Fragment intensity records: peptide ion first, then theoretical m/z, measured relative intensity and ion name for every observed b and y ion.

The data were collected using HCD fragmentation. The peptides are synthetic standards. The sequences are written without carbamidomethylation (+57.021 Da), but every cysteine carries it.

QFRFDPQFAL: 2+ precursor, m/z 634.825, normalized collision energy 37
132.102	22	y1
203.139	21	y2
276.134	3	b2
347.669	4	b5^2
350.207	2	y3
396.195	15	b6^2
432.235	6	b3
460.225	9	b7^2
533.759	5	b8^2
579.304	5	b4
694.331	100	b5
791.383	21	b6
919.442	83	b7
1066.510	7	b8
1137.548	3	b9

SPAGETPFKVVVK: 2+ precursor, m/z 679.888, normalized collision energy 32
147.113	48	y1
185.092	85	b2
246.181	58	y2
256.129	47	b3
313.151	19	b4
345.250	27	y3
442.193	44	b5
444.318	20	y4
459.295	7	y8^2
507.766	21	b10^2
543.241	18	b6
552.327	22	y10^2
557.301	7	b11^2
587.845	27	y11^2
636.372	79	y12^2
787.362	7	b8
816.534	100	y7
915.457	16	b9
917.582	53	y8
1014.525	30	b10
1046.625	18	y9
1103.646	61	y10
1113.594	51	b11
1174.683	87	y11
1212.662	16	b12

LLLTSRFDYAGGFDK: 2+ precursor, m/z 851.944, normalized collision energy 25
147.113	52	y1
227.175	41	b2
262.140	56	y2
340.259	9	b3
409.208	17	y3
466.230	17	y4
523.251	43	y5
594.288	22	y6
647.843	5	b12^2
682.318	18	y12^2
684.440	9	b6
738.859	46	y13^2
757.352	74	y7
778.891	11	b14^2
795.402	20	y14^2
831.509	9	b7
872.378	8	y8
946.536	100	b8
1019.447	10	y9
1109.599	28	b9
1180.636	36	b10
1237.658	16	b11
1262.580	10	y11
1294.679	26	b12
1363.628	15	y12
1441.747	41	b13
1476.712	16	y13
1556.774	70	b14

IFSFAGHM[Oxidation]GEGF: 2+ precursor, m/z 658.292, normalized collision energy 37
166.086	94	y1
223.108	43	y2
261.160	100	b2
348.192	20	b3
454.210	12	b8^2
556.207	20	y5
693.266	33	y6
750.288	26	y7
760.378	4	b7
821.325	30	y8
968.393	13	y9
1055.425	25	y10
1202.494	6	y11

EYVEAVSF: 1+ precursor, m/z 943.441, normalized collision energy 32
166.086	5	y1
253.118	27	y2
293.113	100	b2
392.182	73	b3
521.224	32	b4
552.266	5	y5
592.261	57	b5
691.330	6	b6

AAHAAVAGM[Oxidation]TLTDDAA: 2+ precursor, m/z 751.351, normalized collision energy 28
143.081	2	b2
161.092	27	y2
276.119	16	y3
280.140	29	b3
351.178	31	b4
391.146	12	y4
398.692	20	b9^2
422.215	57	b5
449.216	61	b10^2
492.194	32	y5
505.758	25	b11^2
521.283	100	b6
556.282	73	b12^2
592.320	71	b7
605.278	14	y6
613.795	12	b13^2
649.342	27	b8
671.309	72	b14^2
706.325	9	y7
706.827	30	b15^2
796.377	63	b9
897.425	69	b10
910.382	4	y9
981.419	6	y10
1010.509	54	b11
1111.556	17	b12
1226.583	14	b13
1341.610	12	b14

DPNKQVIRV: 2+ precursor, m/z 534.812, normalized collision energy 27
213.087	1	b2
274.187	3	y2
327.130	1	b3
371.750	2	y6^2
387.271	3	y3
428.772	8	y7^2
455.225	2	b4
476.272	4	b8^2
477.298	100	y8^2
486.340	5	y4
583.283	1	b5
614.398	13	y5
742.493	5	y6
856.536	3	y7

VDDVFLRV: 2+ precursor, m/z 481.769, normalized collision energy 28
118.086	2	y1
215.103	37	b2
274.187	8	y2
330.130	52	b3
387.271	16	y3
429.198	4	b4
534.340	86	y4
633.408	34	y5
748.435	100	y6
845.452	5	b7
863.462	93	y7

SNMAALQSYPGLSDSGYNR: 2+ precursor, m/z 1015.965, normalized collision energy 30
175.119	6	y1
202.082	17	b2
333.123	15	b3
404.160	11	b4
475.197	15	b5
509.247	1	y4
588.281	9	b6
596.279	23	y5
711.306	2	y6
716.340	2	b7
798.338	11	y7
803.372	2	b8
911.422	2	y8
968.443	8	y9
1065.496	100	y10
1228.559	21	y11
1315.591	37	y12
1443.650	20	y13
1556.734	11	y14
1627.771	7	y15

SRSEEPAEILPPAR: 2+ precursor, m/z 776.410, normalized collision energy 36
175.119	49	y1
244.140	12	b2
331.172	5	b3
343.209	11	y3
379.177	2	b7^2
398.240	2	y7^2
440.262	68	y4
443.699	6	b8^2
460.215	21	b4
482.285	2	y9^2
500.241	2	b9^2
553.346	15	y5
589.258	38	b5
666.430	24	y6
732.894	4	y13^2
757.348	9	b7
795.472	7	y7
866.509	6	y8
886.390	46	b8
963.562	100	y9
999.474	28	b9
1092.605	23	y10
1112.558	43	b10
1221.647	7	y11
1308.679	20	y12
1377.701	8	b13

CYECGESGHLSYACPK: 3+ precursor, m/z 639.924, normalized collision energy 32
147.113	20	y1
244.166	100	y2
324.101	44	b2
404.196	26	y3
453.144	31	b3
475.233	17	y4
488.239	16	y8^2
516.750	6	y9^2
540.679	7	b9^2
560.266	22	y10^2
624.788	5	y11^2
638.297	16	y5
653.298	44	y12^2
725.329	74	y6
733.314	62	y13^2
797.835	41	y14^2
838.413	43	y7
879.367	13	y15^2
975.472	10	y8
1032.493	12	y9
1119.525	16	y10
1305.589	7	y12